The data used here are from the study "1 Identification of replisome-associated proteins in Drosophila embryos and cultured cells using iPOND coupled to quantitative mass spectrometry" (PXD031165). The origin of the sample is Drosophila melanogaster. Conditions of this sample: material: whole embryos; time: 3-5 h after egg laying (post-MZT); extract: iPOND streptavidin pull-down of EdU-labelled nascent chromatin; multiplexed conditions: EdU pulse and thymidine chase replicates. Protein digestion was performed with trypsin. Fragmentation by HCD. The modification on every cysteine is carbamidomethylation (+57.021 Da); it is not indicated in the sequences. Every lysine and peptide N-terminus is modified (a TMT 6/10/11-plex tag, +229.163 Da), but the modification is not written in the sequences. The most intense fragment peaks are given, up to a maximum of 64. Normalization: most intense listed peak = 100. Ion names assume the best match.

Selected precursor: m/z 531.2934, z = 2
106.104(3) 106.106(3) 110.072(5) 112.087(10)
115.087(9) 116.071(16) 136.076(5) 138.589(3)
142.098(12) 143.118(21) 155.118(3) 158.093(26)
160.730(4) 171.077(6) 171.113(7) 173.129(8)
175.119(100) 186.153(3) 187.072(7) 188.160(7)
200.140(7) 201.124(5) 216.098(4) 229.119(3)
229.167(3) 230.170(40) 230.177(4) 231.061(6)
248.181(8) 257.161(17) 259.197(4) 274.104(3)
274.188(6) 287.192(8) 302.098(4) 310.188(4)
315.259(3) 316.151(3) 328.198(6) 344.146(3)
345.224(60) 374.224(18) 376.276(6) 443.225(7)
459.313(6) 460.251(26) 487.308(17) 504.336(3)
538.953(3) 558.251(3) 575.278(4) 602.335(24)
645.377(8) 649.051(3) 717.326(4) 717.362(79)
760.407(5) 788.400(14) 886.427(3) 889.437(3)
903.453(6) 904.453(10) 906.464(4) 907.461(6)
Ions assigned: 112.087 is immonium R-NH3, 143.118 is AV-CO internal, 158.093 is y1-NH3, 171.113 is AV internal, 173.129 is SL-CO internal, 175.119 is y1, 187.072 is DA internal, 201.124 is SL internal, 229.119 is LD internal, 230.170 is tag ion, 231.061 is DD internal, 257.161 is y2-NH3, 259.197 is a1, 274.188 is y2, 287.192 is b1, 302.098 is DDA internal, 316.151 is SLD internal, 328.198 is y3-NH3, 344.146 is LDD internal, 345.224 is y3, 374.224 is b2, 443.225 is y4-NH3, 459.313 is a3, 460.251 is y4, 487.308 is b3, 558.251 is y5-NH3, 575.278 is y5, 602.335 is b4, 717.362 is b5, 760.407 is a6, 788.400 is b6
ID: GSLDDAVR [0.99]
Modifications: only the fixed ones
Calculated monoisotopic mass: 1060.5716 Da
Mass error: +0.6 ppm
Intensity explained: 76%
Cleavages seen: 7 of 7
Protein's organism: Drosophila melanogaster
Neutral mass: 1060.572 Da
Order not shown by the fragments: none